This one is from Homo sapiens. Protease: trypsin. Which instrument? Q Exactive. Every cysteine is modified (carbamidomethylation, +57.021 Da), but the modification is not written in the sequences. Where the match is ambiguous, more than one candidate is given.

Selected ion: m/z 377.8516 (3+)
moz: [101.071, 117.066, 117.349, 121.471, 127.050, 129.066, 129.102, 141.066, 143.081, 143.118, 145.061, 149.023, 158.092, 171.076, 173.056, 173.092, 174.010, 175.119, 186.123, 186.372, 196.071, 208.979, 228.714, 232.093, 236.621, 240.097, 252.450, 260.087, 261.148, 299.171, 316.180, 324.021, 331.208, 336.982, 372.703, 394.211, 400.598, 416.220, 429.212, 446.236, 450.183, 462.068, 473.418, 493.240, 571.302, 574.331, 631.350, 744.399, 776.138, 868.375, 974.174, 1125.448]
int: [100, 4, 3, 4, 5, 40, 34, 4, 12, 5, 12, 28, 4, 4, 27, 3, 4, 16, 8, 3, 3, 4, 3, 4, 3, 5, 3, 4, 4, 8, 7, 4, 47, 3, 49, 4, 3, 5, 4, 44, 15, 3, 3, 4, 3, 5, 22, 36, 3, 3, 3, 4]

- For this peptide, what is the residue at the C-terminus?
  Arginine, R.

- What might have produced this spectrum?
  GADGSP(ox)GKDGVR, 90%

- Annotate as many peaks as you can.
  - 175.119: y1 +R
- 331.208: y3 +GV
- 446.236: y4 +D
- 574.331: y5 +K
- 631.350: y6 +G
- 316.180: y6++
- 744.399: y7 +P(ox)
- 372.703: y7++
- 416.220: y8++ +S
- 129.066: b2 +GA
- 158.092: y1-NH3
- 429.212: y4-NH3
- 493.240: y10-H2O++
- 101.071: a2
- 117.066: internal GS-CO
- 127.050: internal GS-H2O
- 143.081: internal P(ox)G-CO
- 145.061: internal GS
- 171.076: internal P(ox)G
- 173.056: internal DG
- 186.123: internal GK
- 260.087: internal DGS
- 299.171: internal P(ox)GK

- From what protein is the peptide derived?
  Collagen alpha-1(I) chain (COL1A1, P02452), residues 752 to 763.

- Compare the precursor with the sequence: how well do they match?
  m/z (calc) = 377.8511; error = +1.2 ppm.